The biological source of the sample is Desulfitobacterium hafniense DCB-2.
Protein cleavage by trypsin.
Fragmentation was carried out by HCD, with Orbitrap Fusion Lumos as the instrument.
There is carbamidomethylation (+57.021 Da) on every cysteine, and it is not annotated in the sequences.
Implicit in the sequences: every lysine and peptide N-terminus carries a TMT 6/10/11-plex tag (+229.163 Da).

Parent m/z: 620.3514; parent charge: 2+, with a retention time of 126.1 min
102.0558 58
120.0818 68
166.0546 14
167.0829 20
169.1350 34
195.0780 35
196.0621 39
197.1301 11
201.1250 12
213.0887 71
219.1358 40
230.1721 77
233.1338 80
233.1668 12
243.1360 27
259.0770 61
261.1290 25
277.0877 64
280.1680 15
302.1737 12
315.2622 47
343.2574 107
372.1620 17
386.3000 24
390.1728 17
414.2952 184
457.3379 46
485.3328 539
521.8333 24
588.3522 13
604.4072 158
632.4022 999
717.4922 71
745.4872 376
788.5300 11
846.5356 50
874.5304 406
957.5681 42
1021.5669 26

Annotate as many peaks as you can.
219.1358: y2, 343.2574: b1, 414.2952: b2, 485.3328: b3, 632.4022: b4, 745.4872: b5, 874.5304: b6, 1021.5669: b7, 201.1250: y2-H2O, 302.1737: y3-CH4SO, 957.5681: b7-CH4SO, 315.2622: a1, 386.3000: a2, 457.3379: a3, 604.4072: a4, 717.4922: a5, 846.5356: a6, 588.3522: parent-CH4SO++, 233.1338: M[Oxidation]L-CO internal, 243.1360: IE internal, 259.0770: EM[Oxidation]-H2O internal, 261.1290: M[Oxidation]L internal, 277.0877: EM[Oxidation] internal, 372.1620: IEM[Oxidation]-H2O internal, 390.1728: IEM[Oxidation] internal, 102.0558: Imm-E, 120.0818: Imm-F, 230.1721: cleaved tag

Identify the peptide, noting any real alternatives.
LAAFIEM[Oxidation]LS
Match probability: 99%